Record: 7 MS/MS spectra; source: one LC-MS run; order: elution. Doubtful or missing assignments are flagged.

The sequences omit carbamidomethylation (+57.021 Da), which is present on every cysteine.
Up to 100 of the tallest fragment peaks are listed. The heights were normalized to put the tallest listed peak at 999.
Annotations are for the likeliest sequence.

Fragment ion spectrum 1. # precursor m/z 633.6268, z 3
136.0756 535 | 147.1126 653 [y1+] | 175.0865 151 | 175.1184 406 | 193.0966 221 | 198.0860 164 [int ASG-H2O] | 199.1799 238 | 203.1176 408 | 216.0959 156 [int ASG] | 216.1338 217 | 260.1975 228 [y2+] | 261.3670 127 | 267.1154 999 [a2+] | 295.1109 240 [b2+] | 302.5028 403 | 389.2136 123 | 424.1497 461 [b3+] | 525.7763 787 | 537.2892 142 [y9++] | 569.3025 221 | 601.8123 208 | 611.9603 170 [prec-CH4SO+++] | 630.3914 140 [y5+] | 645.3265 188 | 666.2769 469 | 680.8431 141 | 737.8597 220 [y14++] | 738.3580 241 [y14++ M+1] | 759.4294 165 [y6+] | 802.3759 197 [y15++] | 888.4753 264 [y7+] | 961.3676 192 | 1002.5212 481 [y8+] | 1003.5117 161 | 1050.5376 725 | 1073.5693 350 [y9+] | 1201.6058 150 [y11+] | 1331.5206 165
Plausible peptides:
  M(ox)FEDASGAANEEQNKLK with an M+1 precursor 99%
PTMs: oxidation on M1 | Monoisotopic mass: 1896.8524 Da | Share of listed intensity explained: 47% | Measured neutral mass: 1897.859 Da (M+1 peak) | Residues whose order the peaks leave open: M1-F2, D4-S6, G7-A8, Q13-K15

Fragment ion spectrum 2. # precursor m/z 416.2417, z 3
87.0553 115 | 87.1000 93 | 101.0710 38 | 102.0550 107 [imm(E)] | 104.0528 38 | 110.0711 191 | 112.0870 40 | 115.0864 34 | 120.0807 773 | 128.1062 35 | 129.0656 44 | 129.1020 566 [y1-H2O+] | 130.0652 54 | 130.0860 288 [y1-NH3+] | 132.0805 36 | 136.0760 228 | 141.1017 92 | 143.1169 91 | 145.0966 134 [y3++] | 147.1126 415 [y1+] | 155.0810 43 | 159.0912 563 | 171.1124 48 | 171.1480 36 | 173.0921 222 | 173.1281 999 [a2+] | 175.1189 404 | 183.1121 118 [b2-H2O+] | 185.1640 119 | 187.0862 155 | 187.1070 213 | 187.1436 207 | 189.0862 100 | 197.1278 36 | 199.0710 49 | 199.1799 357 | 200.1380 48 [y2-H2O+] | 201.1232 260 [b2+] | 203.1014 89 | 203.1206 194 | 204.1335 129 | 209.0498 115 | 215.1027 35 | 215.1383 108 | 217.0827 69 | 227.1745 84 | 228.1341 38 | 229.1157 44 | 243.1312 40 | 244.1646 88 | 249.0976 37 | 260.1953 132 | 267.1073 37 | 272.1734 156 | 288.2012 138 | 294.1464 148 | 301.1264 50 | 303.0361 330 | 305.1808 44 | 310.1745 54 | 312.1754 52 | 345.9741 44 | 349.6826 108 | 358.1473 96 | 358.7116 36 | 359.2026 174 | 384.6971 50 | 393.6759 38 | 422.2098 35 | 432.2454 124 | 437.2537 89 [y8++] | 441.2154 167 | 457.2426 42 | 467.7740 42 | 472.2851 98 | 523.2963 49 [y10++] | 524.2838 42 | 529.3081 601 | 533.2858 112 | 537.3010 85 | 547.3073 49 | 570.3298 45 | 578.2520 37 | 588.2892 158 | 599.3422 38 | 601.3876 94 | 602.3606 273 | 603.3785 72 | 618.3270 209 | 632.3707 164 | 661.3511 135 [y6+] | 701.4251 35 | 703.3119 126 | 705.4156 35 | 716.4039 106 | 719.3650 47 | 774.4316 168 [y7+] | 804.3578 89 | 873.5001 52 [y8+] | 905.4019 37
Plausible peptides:
  SLTAVLEKDAAK with an M+1 precursor 99%
PTMs: none | Monoisotopic mass: 1244.6976 Da | Share of listed intensity explained: 25% | Protein's organism: Nasonia vitripennis | Measured neutral mass: 1245.703 Da (M+1 peak) | Residues whose order the peaks leave open: S1-L2, T3-A4, E7-D9

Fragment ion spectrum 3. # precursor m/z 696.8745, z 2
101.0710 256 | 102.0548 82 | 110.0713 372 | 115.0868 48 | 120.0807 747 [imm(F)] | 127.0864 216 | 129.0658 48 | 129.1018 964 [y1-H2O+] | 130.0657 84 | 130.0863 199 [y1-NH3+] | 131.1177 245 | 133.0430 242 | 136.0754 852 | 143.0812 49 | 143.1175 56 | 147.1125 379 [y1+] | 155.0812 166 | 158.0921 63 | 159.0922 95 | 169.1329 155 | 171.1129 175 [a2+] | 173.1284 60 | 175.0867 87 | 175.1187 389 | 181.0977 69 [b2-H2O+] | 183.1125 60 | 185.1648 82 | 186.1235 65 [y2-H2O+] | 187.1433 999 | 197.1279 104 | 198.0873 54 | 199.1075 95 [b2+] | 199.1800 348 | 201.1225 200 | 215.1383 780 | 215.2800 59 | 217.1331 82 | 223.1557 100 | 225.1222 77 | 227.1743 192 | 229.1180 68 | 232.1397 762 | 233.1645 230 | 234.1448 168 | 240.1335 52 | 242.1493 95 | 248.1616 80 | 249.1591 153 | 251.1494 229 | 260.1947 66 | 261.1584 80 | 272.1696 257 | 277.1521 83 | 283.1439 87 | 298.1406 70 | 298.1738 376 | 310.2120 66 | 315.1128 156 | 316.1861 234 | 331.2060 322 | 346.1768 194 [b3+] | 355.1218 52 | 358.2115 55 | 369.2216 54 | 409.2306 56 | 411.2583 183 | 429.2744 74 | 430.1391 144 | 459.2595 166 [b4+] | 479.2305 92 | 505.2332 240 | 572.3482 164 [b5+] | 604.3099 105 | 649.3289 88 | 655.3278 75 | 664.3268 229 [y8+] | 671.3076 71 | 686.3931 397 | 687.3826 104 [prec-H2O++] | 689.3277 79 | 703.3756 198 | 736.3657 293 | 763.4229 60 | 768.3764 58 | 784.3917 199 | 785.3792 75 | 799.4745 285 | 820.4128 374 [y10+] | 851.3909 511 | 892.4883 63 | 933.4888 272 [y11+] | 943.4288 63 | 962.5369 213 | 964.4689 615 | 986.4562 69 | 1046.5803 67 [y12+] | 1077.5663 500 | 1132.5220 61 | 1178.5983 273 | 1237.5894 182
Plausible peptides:
  TPFLIGVSGGTASGK with an M+1 precursor 65%
Measured neutral mass: 1391.734 Da (M+1 peak)

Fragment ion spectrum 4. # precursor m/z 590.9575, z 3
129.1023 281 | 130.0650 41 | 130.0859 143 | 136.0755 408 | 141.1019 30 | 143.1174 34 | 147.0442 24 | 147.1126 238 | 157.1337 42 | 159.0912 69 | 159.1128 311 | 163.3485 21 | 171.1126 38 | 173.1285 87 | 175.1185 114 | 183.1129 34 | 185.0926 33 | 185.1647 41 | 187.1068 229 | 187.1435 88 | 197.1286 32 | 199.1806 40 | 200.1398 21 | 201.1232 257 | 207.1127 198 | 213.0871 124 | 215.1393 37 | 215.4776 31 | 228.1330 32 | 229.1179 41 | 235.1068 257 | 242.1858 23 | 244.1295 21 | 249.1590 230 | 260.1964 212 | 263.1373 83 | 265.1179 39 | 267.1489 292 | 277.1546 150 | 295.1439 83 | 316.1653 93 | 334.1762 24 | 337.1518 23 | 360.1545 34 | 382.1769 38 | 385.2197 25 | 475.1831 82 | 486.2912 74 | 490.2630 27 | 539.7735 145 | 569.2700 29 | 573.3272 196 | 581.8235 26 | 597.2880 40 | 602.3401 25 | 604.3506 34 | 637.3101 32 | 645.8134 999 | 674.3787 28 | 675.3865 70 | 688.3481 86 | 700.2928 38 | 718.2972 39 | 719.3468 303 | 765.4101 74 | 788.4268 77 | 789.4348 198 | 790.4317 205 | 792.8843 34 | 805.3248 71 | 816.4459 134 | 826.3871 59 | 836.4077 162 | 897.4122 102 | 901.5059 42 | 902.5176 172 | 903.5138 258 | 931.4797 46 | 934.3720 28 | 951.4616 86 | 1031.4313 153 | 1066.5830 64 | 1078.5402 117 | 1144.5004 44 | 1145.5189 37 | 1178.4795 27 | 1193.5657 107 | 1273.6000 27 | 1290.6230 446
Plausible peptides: no reliable match
Measured neutral mass: 1769.851 Da

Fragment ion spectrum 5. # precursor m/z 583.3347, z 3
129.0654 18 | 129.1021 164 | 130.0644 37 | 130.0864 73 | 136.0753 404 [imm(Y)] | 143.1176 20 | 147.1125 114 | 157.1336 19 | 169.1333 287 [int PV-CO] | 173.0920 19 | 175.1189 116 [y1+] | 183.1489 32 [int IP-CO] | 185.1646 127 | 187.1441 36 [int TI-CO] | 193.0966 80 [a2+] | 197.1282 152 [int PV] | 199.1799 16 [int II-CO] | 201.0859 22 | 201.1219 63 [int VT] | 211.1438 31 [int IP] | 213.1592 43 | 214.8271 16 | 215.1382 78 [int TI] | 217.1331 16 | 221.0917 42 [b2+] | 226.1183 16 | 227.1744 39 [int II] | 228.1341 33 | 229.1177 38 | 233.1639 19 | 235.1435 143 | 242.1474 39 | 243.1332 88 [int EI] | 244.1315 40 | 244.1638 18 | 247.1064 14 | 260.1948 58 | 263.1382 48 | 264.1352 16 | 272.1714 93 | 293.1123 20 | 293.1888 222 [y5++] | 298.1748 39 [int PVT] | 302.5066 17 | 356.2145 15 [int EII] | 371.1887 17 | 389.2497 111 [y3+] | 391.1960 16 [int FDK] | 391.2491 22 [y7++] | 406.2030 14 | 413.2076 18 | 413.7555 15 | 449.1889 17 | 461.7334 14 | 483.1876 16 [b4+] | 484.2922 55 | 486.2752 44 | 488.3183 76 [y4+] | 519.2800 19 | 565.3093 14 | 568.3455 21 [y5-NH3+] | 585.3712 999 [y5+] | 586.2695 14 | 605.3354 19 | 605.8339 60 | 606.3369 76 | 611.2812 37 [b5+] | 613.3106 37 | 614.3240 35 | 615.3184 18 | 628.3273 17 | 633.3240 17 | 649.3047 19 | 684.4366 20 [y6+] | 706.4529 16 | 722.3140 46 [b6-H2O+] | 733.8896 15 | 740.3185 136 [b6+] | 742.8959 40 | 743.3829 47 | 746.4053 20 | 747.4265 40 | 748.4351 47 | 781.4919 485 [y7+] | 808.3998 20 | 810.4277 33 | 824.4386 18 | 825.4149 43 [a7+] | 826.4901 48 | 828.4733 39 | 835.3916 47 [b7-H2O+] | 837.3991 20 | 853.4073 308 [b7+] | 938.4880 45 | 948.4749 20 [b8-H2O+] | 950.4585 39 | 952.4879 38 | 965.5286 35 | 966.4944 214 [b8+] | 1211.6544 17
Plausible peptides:
  GYFDKEIIPVPVTIR with an M+1 precursor 99%
PTMs: none | Monoisotopic mass: 1745.9716 Da | Share of listed intensity explained: 64% | Protein's organism: Nasonia vitripennis | Measured neutral mass: 1746.982 Da (M+1 peak) | Residues whose order the peaks leave open: G1-Y2, F3-D4, T13-I14

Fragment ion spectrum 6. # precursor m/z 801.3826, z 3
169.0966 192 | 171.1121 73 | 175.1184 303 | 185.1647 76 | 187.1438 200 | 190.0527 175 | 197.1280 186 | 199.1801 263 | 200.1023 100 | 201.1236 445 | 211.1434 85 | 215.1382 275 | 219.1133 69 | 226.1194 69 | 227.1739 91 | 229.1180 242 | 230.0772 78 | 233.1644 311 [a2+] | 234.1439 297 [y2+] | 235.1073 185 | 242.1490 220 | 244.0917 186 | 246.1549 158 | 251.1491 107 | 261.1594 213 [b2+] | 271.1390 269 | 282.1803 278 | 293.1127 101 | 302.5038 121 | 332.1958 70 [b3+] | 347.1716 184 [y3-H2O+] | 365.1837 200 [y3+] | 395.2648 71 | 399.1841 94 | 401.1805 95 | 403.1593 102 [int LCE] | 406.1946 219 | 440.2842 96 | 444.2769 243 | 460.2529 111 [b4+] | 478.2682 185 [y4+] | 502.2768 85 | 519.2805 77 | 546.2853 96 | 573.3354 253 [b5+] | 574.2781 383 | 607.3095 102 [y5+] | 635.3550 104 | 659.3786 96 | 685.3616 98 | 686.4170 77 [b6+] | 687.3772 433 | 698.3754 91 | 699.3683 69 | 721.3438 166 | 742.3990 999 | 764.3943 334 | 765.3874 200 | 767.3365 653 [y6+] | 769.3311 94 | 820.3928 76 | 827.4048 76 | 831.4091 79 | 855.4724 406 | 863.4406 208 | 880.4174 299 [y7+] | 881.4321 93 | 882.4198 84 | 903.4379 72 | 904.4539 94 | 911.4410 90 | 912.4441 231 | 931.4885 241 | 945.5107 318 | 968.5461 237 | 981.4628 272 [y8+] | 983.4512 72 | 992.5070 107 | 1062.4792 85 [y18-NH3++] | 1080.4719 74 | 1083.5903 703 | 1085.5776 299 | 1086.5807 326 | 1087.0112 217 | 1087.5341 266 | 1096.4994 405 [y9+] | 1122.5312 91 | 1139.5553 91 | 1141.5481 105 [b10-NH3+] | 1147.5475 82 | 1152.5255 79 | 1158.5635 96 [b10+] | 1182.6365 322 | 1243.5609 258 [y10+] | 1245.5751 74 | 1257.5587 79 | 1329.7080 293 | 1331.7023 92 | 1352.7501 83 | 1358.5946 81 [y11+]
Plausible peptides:
  LFAQLIENNDFDTLCEIMSK with an M+1 precursor 60%
  LFAQLIEN(deam)NDFDTLCEIMSK 20%
  LFAQLIENN(deam)DFDTLCEIMSK 20%
Either deamidation, or the instrument picked a heavier isotope.
Protein's organism: Nasonia vitripennis | Measured neutral mass: 2401.126 Da (M+1 peak)

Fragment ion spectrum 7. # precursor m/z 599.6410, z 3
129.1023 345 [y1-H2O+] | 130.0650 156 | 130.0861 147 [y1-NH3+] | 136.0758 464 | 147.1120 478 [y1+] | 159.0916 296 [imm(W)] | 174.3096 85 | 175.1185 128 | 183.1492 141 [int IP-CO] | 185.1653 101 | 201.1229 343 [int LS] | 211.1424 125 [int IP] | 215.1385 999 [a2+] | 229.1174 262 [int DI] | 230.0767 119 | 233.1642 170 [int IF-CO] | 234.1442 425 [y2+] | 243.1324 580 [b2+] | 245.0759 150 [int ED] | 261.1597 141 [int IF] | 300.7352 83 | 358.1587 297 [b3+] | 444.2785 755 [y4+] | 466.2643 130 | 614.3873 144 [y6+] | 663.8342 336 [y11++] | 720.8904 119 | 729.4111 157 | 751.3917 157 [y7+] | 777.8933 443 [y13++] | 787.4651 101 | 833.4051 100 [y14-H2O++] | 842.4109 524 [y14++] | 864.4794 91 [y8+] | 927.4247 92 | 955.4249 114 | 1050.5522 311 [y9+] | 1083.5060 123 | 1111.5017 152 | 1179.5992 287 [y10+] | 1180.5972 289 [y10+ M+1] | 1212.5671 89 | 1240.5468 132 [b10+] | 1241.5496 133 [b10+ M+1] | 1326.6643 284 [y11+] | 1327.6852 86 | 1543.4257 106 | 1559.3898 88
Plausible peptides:
  IEDIFEWIDGIPLSK and a sodium ion in place of a proton (+21.982 Da), position not fixed by the fragments 90%
Protein's organism: Nasonia vitripennis | Measured neutral mass: 1795.901 Da

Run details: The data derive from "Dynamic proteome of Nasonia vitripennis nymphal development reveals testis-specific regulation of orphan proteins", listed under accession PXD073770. Sample origin: Nasonia vitripennis. Proteins were cut into peptides with trypsin. Instrument used: Q Exactive HF.